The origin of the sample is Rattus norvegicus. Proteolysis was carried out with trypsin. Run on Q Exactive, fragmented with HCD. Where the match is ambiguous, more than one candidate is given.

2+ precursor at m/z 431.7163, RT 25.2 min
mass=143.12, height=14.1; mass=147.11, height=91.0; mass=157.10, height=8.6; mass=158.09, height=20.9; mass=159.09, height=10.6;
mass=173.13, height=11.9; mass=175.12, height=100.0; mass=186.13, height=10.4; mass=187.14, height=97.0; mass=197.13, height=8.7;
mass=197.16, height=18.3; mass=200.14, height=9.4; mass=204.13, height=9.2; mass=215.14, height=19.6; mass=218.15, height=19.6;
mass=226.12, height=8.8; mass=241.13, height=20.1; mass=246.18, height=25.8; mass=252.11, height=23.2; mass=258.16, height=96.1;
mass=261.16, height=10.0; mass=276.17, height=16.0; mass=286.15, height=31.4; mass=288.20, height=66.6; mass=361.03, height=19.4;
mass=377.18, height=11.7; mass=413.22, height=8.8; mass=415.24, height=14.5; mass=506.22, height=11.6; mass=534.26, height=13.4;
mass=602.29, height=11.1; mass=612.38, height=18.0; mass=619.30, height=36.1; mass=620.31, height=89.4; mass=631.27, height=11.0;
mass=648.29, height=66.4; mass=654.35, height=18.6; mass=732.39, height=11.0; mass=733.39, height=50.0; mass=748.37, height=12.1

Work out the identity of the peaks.
175.12 is y1 +R, 276.17 is y2 +T, 534.26 is y4 +EE, 648.29 is y5 +N, 215.14 is b2 +TL, 158.09 is y1-NH3, 258.16 is y2-H2O, 631.27 is y5-NH3, 197.13 is b2-H2O, 187.14 is a2

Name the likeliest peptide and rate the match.
TLNEETR
Confidence: 0.98

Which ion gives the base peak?
You are looking at y1 at m/z 175.12, which corresponds to the last residue (R), charge 1+.